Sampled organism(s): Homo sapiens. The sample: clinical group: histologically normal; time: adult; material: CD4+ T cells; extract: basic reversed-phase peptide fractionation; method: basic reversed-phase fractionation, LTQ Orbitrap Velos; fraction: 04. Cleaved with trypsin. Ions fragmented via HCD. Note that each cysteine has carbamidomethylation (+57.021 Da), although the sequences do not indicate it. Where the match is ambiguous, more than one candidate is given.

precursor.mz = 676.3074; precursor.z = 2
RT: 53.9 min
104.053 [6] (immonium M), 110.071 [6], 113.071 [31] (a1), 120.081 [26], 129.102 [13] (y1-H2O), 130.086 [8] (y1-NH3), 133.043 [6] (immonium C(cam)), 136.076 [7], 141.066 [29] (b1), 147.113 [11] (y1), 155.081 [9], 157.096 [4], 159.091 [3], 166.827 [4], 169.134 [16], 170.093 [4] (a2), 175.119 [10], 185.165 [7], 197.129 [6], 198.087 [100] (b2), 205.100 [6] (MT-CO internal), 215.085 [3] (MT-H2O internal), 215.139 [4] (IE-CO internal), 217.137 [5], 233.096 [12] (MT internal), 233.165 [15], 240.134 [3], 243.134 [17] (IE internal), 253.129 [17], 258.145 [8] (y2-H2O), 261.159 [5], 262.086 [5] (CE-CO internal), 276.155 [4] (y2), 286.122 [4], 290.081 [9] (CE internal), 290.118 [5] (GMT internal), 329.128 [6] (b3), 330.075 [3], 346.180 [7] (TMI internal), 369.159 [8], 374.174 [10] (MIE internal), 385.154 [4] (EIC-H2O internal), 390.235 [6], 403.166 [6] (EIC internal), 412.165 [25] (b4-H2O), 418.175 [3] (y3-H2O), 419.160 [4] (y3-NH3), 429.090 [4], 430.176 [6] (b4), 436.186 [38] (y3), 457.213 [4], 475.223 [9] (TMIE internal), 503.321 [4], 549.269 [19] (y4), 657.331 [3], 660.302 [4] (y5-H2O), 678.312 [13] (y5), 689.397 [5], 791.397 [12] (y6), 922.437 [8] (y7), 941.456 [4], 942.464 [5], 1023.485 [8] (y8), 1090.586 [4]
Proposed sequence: (carb)-PGMTMIEICEK 0.99
PTMs: carbamylation on the N-terminus
Formula: C55H94N14O19S3
Error: +1.5 ppm
Bonds covered: 10 of 10
Species: Homo sapiens
Neutral mass: 1350.600 Da
Order not shown by the fragments: none